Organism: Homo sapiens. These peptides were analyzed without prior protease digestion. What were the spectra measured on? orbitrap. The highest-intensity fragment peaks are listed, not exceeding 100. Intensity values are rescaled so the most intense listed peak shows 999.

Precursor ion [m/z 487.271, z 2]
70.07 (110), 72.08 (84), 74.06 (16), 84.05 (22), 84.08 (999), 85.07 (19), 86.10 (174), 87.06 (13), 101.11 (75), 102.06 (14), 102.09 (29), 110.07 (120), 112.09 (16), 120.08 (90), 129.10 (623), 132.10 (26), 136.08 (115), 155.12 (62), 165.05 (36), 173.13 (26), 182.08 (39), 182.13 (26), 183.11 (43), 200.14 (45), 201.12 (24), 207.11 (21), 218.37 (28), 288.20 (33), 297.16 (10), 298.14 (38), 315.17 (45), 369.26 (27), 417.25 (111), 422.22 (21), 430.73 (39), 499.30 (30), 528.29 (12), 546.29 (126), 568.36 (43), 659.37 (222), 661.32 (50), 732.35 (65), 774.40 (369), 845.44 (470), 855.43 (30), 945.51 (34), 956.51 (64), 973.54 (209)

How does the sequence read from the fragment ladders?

Neutral precursor mass: 972.527 Da, from m/z 487.271 at charge 2+.

y series from the C-terminal end, starting value H2O + H+ (19.018):
y1 132.10: +113.08 = L/I
y2 288.20: +156.10 = R
y3 417.25: +129.05 = E
y4 546.29: +129.04 = E
y5 659.37: +113.08 = L/I
y6 774.40: +115.03 = D
y7 845.44: +71.04 = A
Last y ion to MH+: 128.09 = K

Stepping through the b ions from the N-terminus, beginning from a proton (1.007):
b2 200.14: +199.13 = a gap, perhaps A + K
b3 315.17: +115.03 = D

The peptide KADIEERL is the match, with a theoretical mass of 972.524 Da. The masses do not tell L from I, so that choice is not read from the ladders.

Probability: 99%
Explained peaks: 84.05 is immonium E-H2O, 84.08 is immonium K-NH3, 86.10 is immonium L/I, 101.11 is a1+, 102.06 is immonium E, 112.09 is immonium R-NH3, 132.10 is y1+, 182.13 is b2-H2O+, 183.11 is b2-NH3+, 200.14 is b2+, 288.20 is y2+, 297.16 is b3-H2O+, 298.14 is b3-NH3+, 315.17 is b3+, 417.25 is y3+, 546.29 is y4+, 659.37 is y5+, 774.40 is y6+, 845.44 is y7+, 973.54 is p+